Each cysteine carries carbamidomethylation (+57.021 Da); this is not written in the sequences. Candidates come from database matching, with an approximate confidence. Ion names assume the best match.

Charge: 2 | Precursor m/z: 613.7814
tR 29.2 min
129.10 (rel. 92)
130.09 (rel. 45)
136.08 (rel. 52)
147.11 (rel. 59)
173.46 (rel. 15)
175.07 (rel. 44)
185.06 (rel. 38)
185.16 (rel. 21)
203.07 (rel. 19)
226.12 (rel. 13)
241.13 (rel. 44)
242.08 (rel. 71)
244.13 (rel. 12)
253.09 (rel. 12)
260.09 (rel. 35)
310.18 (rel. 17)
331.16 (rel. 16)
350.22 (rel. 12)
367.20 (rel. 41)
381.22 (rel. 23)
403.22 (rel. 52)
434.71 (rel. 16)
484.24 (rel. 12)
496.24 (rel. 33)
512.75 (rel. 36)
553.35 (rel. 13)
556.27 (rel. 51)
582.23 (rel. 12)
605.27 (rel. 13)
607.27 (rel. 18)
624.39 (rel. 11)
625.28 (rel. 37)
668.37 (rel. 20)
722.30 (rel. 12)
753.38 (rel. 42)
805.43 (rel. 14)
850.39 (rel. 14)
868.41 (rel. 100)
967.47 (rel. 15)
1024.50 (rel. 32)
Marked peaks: 147.11 y1 +K, 310.18 y2 +Y, 367.20 y3 +G, 496.24 y4 +E, 625.28 y5 +E, 753.38 y6 +K, 868.41 y7 +D, 434.71 y7 2+, 967.47 y8 +V, 484.24 y8 2+, 1024.50 y9 +G, 512.75 y9 2+, 556.27 y10 2+ +S, 203.07 b2 +DS, 260.09 b3 +G, 129.10 y1-H2O, 130.09 y1-NH3, 607.27 y5-H2O, 850.39 y7-H2O, 185.06 b2-H2O, 242.08 b3-H2O, 175.07 a2, 244.13 internal DK, 136.08 imm. Y
Possible sequences:
1. DSGVDKEEGYK [very high, 99%]
PTMs: none; Theoretical neutral mass: 1225.5463 Da; Error: +1.6 ppm; Share of listed intensity explained: 75%; Backbone bonds with an ion: 10 of 10; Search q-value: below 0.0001; Taxon: Fusobacterium nucleatum; Observed mass: 1225.548 Da

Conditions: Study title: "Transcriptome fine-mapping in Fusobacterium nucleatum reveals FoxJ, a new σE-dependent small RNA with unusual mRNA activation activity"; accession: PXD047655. Derived from Fusobacterium nucleatum subsp. nucleatum ATCC 23726. The sample: strain: ATCC 23726; material: cells; genome: NZ_CP028109.1. The peptides come from proteins digested with trypsin. Note that the data were acquired on Orbitrap Fusion with HCD fragmentation.